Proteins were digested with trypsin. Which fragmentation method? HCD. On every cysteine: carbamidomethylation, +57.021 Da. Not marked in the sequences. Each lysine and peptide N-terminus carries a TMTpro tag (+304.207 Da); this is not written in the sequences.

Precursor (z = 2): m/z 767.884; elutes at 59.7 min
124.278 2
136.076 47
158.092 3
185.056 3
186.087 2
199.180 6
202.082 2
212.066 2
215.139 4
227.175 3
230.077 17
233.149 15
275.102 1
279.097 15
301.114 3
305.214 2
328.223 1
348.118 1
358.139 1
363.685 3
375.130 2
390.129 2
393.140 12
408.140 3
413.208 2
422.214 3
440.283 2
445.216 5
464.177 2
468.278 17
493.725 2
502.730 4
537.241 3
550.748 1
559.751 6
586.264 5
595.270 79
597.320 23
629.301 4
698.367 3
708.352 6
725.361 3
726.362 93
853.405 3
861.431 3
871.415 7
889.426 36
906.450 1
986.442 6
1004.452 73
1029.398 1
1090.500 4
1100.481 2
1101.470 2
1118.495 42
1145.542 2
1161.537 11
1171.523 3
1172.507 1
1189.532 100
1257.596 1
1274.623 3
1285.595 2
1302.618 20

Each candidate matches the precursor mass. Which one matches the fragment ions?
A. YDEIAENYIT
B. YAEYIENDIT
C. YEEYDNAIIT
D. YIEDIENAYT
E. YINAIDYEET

(C)
Looking at matched b and y ions, we get 3 for A, 3 for B, 9 for C, 1 for D and 1 for E.

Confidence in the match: very strong, 99%
Peak annotations: y2 233.15 | b1 468.28 | b2 597.32 | b3 726.36 | b4 889.43 | b5 1004.45 | b6 1118.50 | b7 1189.53 | b8 1302.62 | y2-H2O 215.14 | y3-H2O 328.22 | b3-H2O 708.35 | b4-H2O 871.42 | b5-H2O 986.44 | b6-H2O 1100.48 | b6-NH3 1101.47 | b7-H2O 1171.52 | b7-NH3 1172.51 | b8-NH3 1285.60 | a1 440.28 | a3 698.37 | a4 861.43 | a6 1090.50 | a7 1161.54 | a8 1274.62 | internal NA-CO 158.09 | internal NA 186.09 | internal II-CO 199.18 | internal DN-CO 202.08 | internal II 227.18 | internal DN 230.08 | internal YD 279.10 | internal DNA 301.11 | internal EYD-H2O 390.13 | internal YDN 393.14 | internal EYD 408.14 | internal YDNA 464.18 | imm(Y) 136.08 | whole tag 305.21